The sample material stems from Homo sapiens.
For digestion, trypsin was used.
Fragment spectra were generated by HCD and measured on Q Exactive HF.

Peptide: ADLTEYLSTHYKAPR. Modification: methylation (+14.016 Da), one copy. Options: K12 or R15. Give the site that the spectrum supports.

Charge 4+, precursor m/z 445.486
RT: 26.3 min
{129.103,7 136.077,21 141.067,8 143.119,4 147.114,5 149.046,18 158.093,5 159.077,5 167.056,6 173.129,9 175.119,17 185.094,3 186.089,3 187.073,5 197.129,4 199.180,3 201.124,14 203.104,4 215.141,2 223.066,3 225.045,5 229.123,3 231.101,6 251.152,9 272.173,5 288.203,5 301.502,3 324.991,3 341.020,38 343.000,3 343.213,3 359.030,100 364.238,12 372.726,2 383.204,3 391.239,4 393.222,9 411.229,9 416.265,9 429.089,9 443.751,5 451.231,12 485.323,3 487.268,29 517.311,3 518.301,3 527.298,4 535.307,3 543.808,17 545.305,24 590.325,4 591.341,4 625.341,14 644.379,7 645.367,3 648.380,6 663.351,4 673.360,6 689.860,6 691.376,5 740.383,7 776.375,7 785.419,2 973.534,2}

The assignment to K12 agrees with y1 at 175.119, y2 at 272.173 and y3 at 343.213, while the assignment to R15 does not. It is on K12, making the peptide ADLTEYLSTHYK(me)APR.

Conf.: 90%
Peak identities:
immonium Y 136.077
y1-NH3 158.093
a2 159.077
y1 175.119
b2 187.073
y2 272.173
y3 343.213
y6++ 393.222
y7++ 443.751
y4 485.323
y8++ 487.268
y9++ 543.808
y10++ 625.341
y5 648.380
y11++ 689.860
y12++ 740.383
y8 973.534